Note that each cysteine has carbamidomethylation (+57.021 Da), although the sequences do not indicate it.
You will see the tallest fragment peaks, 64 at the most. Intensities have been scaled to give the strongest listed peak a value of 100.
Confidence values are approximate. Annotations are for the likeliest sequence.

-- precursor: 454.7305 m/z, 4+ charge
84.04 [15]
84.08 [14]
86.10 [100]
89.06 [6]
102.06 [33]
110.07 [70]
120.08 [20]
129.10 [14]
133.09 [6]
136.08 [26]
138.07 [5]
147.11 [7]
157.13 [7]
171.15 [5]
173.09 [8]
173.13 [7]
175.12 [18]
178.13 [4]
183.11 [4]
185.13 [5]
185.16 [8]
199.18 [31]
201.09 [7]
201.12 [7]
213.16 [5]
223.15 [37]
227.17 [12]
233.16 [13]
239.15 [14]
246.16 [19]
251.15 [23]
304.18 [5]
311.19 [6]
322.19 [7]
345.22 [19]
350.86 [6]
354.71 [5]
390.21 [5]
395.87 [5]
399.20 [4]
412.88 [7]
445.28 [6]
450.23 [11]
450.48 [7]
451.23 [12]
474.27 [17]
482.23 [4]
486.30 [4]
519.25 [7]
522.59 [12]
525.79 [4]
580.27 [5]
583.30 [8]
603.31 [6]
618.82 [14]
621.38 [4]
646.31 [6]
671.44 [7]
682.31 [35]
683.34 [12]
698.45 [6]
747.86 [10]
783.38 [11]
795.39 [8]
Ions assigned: imm. E-H2O (84.04), imm. K-NH3 (84.08), imm. L/I (86.10), imm. E (102.06), imm. H (110.07), imm. Y (136.08), internal-IA-CO (157.13), internal-AE-CO (173.09), y1 (175.12), internal-IA (185.13), internal-AE (201.09), a2 (223.15), y2 (246.16), b2 (251.15), b3-H2O (304.18), b3 (322.19), y3 (345.22), y8 3+ (350.86), y10 3+ (412.88), parent-H2O 4+ (450.23), parent-NH3 4+ (450.48), b4 (451.23), y4 (474.27), y13 3+ (522.59), y8 2+ (525.79), b5 (580.27), y9 2+ (583.30), y5 (603.31), y10 2+ (618.82), y11 2+ (683.34), y12 2+ (747.86), y13 2+ (783.38)
Top candidate: HIAEEADRKYEEVAR, 0.99
Mods: none
Chemical formula: C77H122N24O27
Calculated mass: 1814.8911 Da
Backbone bonds with an ion: 11 of 14

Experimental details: Biological source: Homo sapiens. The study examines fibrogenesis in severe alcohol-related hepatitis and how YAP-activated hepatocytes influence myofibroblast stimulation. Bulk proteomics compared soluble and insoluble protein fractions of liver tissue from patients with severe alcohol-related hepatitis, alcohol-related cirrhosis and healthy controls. Enzyme used for proteolysis: trypsin. Tandem mass spectra were obtained on Q Exactive Plus by means of HCD fragmentation.